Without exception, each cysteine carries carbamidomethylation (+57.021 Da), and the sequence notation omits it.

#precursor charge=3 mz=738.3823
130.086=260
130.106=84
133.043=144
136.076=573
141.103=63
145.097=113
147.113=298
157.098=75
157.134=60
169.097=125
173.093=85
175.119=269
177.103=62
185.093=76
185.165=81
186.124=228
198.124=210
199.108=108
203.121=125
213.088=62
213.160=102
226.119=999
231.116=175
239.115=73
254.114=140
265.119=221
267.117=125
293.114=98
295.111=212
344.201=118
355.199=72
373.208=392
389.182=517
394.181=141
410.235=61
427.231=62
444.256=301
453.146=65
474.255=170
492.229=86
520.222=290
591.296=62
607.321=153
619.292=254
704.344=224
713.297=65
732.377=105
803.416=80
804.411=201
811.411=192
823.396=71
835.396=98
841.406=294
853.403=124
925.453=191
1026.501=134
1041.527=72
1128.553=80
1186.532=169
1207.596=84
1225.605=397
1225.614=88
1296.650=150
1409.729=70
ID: GKPQYMVLAPSSLHTETPEK, firm, 99%
Monoisotopic mass: 2212.1198 Da; Precursor mass error: +2.4 ppm; Intensity explained: 49%; Taxon: Equus caballus; Precursor neutral mass: 2212.125 Da; Stretches of unproven order: G1-K2, P3-V7, S12-L13, T15-E16, P18-E19
Peak labels:
| m/z | ion |
|---|---|
| 130.086 | y1-NH3 |
| 136.076 | Y immonium |
| 147.113 | y1 |
| 169.097 | b2-NH3 |
| 186.124 | b2 |
| 344.201 | int. MVL |
| 355.199 | y3-H2O |
| 373.208 | y3 |
| 389.182 | int. PQY |
| 394.181 | int. YMV |
| 474.255 | y4 |
| 520.222 | int. PQYM |
| 619.292 | int. PQYMV |
| 704.344 | y6 |
| 732.377 | p-H2O(3+) |
| 804.411 | b7 |
| 811.411 | y15-H2O(2+) |
| 823.396 | y7-H2O |
| 841.406 | y7 |
| 1041.527 | y9 |
| 1128.553 | y10 |
| 1207.596 | y11-H2O |
| 1225.605 | y11 |
| 1296.650 | y12 |
| 1409.729 | y13 |

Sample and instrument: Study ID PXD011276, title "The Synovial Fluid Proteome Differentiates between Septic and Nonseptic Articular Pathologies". Taxon: Equus caballus. Recorded for this sample: material: synovial fluid; health: healthy; collection: post mortem, abattoir; extract: ProteoMiner low-abundance protein enrichment, on-bead tryptic digest. Proteolysis: trypsin. The experiment used Q Exactive as its mass spectrometer.